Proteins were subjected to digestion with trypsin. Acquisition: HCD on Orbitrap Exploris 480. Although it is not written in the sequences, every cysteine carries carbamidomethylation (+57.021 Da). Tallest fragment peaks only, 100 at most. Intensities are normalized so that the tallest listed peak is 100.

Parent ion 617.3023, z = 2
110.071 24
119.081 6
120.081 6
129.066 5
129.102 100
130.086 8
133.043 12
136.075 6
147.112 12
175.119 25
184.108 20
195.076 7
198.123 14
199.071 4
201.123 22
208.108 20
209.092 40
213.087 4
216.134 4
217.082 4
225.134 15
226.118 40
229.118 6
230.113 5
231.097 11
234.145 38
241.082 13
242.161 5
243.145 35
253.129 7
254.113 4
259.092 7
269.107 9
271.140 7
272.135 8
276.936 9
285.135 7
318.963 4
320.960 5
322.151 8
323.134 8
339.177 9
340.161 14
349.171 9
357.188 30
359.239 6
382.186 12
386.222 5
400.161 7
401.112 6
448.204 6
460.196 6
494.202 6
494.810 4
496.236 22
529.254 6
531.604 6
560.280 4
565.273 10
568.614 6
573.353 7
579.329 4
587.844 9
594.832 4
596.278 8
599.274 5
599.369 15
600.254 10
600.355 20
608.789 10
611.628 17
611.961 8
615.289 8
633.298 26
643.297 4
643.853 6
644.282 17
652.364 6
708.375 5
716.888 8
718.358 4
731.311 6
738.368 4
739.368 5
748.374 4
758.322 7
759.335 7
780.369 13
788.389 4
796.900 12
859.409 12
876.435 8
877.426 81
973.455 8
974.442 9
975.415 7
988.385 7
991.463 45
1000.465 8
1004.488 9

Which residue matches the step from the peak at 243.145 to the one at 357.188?
The gap is 114.043, which matches asparagine (N), residue mass 114.043.

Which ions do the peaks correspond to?
y1 +K	147.112
y2 +S	234.145
y3 +N(deam)	349.171
y4 +F	496.236
y5 +H	633.298
y6 +F	780.369
y7 +P	877.426
y8 +N	991.463
y9^2+ +K	560.280
b2 +NK	243.145
b3 +N	357.188
b6 +PFH	738.368
b8 +FN(deam)	1000.465
y1-H2O	129.102
y1-NH3	130.086
y2-H2O	216.134
y5-H2O	615.289
y7-H2O	859.409
y8-H2O	973.455
y8-NH3	974.442
b2-H2O	225.134
b2-NH3	226.118
b3-H2O	339.177
b3-NH3	340.161
prec-NH3^2+	608.789
int FH	285.135
int PFH	382.186
int HFN(deam)	400.161
int PFHF	529.254
int PFHFN(deam)	644.282
int PFHFN(deam)S	731.311
Imm-H	110.071
Imm-F	120.081

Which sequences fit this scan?
- NKNPFHFN(deam)SK	99%